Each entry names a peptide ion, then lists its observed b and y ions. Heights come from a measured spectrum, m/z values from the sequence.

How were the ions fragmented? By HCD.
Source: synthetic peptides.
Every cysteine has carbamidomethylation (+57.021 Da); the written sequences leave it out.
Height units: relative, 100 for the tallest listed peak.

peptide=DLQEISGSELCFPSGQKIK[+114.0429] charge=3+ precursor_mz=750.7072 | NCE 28
229.118(17) [b2]; 261.156(18) [y1];
357.177(17) [b3]; 374.240(10) [y2];
436.253(35) [y7 2+]; 486.219(30) [b4];
502.335(8) [y3]; 509.788(8) [y8 2+];
589.803(3) [y9 2+]; 599.304(9) [b5];
646.345(3) [y10 2+]; 686.336(3) [b6];
687.415(10) [y5]; 754.382(2) [y12 2+];
774.447(13) [y6]; 782.893(9) [y13 2+];
826.409(34) [y14 2+]; 830.389(4) [b8];
871.500(100) [y7]; 882.951(14) [y15 2+];
947.472(22) [y16 2+]; 959.432(5) [b9];
1011.502(5) [y17 2+]; 1018.568(25) [y8];
1072.516(3) [b10]; 1178.599(15) [y9];
1291.683(6) [y10]; 1564.779(2) [y13];
1651.811(2) [y14]

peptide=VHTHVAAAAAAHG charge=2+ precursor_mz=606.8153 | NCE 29
213.098(79) [y2]; 237.135(100) [b2];
284.135(12) [y3]; 338.182(42) [b3];
429.733(8) [b9 2+]; 465.251(10) [b10 2+];
475.241(17) [b4]; 488.752(39) [y11 2+];
557.281(30) [y12 2+]; 568.284(12) [y7];
569.299(20) [b12 2+]; 574.310(25) [b5];
639.321(34) [y8]; 645.347(10) [b6];
738.389(25) [y9]; 787.421(15) [b8];
858.458(13) [b9]; 875.448(48) [y10];
929.495(18) [b10]; 976.496(63) [y11];
1000.532(46) [b11]

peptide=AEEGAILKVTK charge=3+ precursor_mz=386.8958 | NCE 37
147.113(56) [y1]; 201.087(43) [b2];
248.160(100) [y2]; 294.708(5) [y5 2+];
347.229(77) [y3]; 351.250(10) [y6 2+];
386.768(5) [y7 2+]; 387.151(3) [b4];
415.279(5) [y8 2+]; 458.188(3) [b5];
475.324(61) [y4]; 588.408(82) [y5];
701.492(21) [y6]; 772.529(5) [y7];
829.551(8) [y8]

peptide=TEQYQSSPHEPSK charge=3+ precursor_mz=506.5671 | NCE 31
147.113(11) [y1]; 231.098(100) [b2];
234.145(10) [y2]; 299.153(5) [y5 2+];
331.198(100) [y3]; 347.680(30) [y6 2+];
359.156(21) [b3]; 391.196(15) [y7 2+];
434.712(38) [y8 2+]; 460.240(20) [y4];
498.741(25) [y9 2+]; 522.219(7) [b4];
580.273(67) [y10 2+]; 597.299(18) [y5];
644.302(39) [y11 2+]; 694.352(77) [y6];
708.823(8) [y12 2+]; 781.384(26) [y7];
868.416(92) [y8]; 996.474(30) [y9];
1159.538(8) [y10]